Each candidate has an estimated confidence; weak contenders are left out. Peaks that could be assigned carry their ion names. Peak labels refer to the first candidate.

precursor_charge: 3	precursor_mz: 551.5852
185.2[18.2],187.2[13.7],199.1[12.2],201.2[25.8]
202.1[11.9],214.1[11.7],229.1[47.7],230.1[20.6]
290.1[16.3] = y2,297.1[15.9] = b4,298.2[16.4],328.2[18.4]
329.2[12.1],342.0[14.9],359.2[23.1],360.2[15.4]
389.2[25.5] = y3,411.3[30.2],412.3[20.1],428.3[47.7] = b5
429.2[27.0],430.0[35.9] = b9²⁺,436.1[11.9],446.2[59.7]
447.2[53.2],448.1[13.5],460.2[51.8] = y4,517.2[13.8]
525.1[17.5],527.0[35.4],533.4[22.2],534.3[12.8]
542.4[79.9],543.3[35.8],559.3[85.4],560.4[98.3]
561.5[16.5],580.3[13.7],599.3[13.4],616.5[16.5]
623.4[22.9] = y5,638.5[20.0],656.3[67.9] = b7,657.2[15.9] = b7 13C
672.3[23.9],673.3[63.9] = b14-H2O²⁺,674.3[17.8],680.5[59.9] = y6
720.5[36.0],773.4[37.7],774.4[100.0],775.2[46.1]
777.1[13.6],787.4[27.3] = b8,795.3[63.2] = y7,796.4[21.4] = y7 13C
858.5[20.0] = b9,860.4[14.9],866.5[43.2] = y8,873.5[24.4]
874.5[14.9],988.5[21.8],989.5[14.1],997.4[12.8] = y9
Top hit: PGAAMVEMADGYAVDR [0.99]
Chemical formula: C69H109N19O24S2; Monoisotopic mass: 1651.7334 Da; Precursor error: +0.2 ppm; Bonds covered: 10 of 15; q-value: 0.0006; Species: Mus musculus; Precursor neutral mass: 1651.734 Da; Order not fixed by the main ion series: P1-A4, V6-E7, D15-R16

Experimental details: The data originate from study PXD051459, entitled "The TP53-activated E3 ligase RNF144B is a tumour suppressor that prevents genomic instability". The sample was taken from Mus musculus. The sample: material: oncogene-expressing (E1A, HRas G12V) mouse embryonic fibroblasts; genotype: Rnf144b knockdown (shRNA); medium: DMEM with 10% FBS. Cleavage enzyme: trypsin. The mass spectrometer used was Orbitrap Eclipse, with HCD as the fragmentation method. The fragment scans are low resolution (about ±0.5 m/z).